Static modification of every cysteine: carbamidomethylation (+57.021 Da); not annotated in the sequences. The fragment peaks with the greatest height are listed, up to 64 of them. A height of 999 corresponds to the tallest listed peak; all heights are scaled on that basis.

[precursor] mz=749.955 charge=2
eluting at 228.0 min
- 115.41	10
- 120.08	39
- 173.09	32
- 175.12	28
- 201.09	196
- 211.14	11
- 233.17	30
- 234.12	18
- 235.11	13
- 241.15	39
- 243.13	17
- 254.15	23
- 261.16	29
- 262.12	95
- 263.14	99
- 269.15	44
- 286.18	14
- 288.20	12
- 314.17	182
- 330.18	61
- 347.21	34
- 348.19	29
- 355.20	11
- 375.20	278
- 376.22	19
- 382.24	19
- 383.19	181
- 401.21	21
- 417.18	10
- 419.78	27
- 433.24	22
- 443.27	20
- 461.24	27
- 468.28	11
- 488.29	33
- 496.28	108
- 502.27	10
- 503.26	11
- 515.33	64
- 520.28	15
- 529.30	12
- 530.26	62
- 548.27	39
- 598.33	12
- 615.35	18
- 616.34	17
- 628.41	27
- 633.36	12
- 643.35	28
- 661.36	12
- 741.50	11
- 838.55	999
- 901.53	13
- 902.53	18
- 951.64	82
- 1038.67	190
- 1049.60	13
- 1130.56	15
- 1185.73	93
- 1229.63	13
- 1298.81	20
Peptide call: AELFSIPLLGAVIR (99%)
Modified residues: none; Explained intensity: 66%; Bond coverage: 10 of 13; Observed mass: 1497.895 Da; Order taken from the database: A1-E2, G10-V12
Peak annotations: 120.08 [immonium F], 173.09 [a2], 175.12 [y1], 201.09 [b2], 211.14 [internal-IP], 233.17 [internal-LF-CO], 235.11 [internal-FS], 243.13 [internal-EL], 261.16 [internal-LF], 286.18 [a3], 288.20 [y2], 314.17 [b3], 330.18 [internal-LFS-H2O], 348.19 [internal-LFS], 419.78 [y8(2+)], 461.24 [b4], 515.33 [y5], 520.28 [a5], 530.26 [b5-H2O], 548.27 [b5], 628.41 [y6], 633.36 [a6], 643.35 [b6-H2O], 661.36 [b6], 741.50 [y7], 838.55 [y8], 951.64 [y9], 1038.67 [y10], 1185.73 [y11], 1298.81 [y12]

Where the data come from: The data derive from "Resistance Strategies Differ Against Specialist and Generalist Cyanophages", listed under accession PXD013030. Conditions of this sample: organism: Synechococcus; treatment: cyanophage infection. Cleavage enzyme: trypsin. Which instrument and fragmentation? Q Exactive and HCD.